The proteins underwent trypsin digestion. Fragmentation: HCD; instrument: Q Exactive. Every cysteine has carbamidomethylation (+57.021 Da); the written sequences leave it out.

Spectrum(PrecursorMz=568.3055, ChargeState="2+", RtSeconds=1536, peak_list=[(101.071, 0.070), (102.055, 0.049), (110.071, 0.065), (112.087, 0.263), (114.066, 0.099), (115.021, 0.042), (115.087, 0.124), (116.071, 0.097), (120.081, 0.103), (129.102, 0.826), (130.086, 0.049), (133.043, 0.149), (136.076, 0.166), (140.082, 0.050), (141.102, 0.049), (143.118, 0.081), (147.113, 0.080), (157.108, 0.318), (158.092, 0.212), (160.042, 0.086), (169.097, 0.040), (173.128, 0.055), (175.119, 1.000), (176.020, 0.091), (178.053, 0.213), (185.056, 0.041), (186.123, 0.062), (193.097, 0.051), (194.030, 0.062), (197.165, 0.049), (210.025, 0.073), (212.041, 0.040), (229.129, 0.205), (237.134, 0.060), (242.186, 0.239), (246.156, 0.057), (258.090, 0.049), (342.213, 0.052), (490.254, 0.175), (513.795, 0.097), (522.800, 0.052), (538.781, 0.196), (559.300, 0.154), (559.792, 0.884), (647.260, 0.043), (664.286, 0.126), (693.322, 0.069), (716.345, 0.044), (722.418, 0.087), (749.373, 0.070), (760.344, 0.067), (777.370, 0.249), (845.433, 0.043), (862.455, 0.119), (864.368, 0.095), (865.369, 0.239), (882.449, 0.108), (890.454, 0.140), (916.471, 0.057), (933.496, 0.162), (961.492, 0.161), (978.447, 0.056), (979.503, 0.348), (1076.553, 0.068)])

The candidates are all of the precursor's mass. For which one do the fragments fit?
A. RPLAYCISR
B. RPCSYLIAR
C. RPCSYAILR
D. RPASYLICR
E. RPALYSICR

Best fit: B

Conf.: high
Ions assigned: {"175.119": "y1 +R", "246.156": "y2 +A", "722.418": "y6", "882.449": "y7 +C", "979.503": "y8 +P", "490.254": "y8++", "664.286": "b5", "777.370": "b6 +L", "890.454": "b7 +I", "961.492": "b8 +A", "157.108": "y1-H2O", "158.092": "y1-NH3", "229.129": "y2-NH3", "342.213": "y3-NH3", "237.134": "b2-NH3", "647.260": "b5-NH3", "760.344": "b6-NH3", "749.373": "a6", "862.455": "a7", "933.496": "a8", "559.300": "p-H2O++", "559.792": "p-NH3++", "258.090": "internal PC", "112.087": "imm. R-NH3", "133.043": "imm. C(cam)", "136.076": "imm. Y"}